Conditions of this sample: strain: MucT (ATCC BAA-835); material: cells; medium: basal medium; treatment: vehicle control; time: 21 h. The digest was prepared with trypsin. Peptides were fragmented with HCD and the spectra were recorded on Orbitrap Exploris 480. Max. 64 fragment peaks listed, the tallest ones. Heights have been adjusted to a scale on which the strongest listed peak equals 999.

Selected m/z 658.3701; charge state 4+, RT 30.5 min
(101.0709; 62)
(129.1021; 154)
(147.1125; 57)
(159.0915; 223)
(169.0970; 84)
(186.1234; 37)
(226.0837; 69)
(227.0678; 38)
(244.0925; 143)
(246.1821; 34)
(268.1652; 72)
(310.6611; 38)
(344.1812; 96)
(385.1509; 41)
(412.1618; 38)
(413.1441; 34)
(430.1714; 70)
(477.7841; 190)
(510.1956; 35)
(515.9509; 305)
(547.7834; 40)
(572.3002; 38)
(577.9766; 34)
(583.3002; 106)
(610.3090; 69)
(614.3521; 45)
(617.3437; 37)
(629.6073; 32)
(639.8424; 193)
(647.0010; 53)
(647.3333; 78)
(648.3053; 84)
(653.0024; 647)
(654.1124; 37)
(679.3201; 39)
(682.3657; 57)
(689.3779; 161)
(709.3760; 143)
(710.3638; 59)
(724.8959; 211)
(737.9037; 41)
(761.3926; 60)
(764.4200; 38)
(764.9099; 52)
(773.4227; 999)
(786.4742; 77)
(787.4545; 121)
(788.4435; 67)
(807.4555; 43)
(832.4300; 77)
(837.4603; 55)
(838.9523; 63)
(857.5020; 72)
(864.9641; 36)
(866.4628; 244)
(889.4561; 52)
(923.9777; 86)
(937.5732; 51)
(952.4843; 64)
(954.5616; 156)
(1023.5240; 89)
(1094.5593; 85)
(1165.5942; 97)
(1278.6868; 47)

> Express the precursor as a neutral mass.
From (m/z − 1.00728) × 4 we get 2629.451 Da.

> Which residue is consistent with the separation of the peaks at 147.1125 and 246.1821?
The spacing comes out at 99.0696. That corresponds to valine (V), residue mass 99.0684.

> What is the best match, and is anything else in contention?
DVRNYLAGKLTDKTTPAEALQVVK (prob. 0.99)

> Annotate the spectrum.
* 101.0709 = Imm-Q
* 129.1021 = y1-H2O
* 147.1125 = y1
* 246.1821 = y2
* 477.7841 = y9^2
* 629.6073 = y23^4
* 648.3053 = b5
* 654.1124 = p-NH3^4
* 682.3657 = b19^3
* 737.9037 = b13^2
* 761.3926 = b6
* 786.4742 = y7
* 788.4435 = b14^2
* 807.4555 = y15^2
* 832.4300 = b7
* 838.9523 = b15^2
* 857.5020 = y8
* 889.4561 = b8
* 954.5616 = y9
Likely co-fragmented peptide: QDWPAVIAAADKYRENK [z=3] - b2 244.0925, b3 430.1714, y6 837.4603, b9 952.4843, b10 1023.5240, y9 1094.5593, y10 1165.5942, y11 1278.6868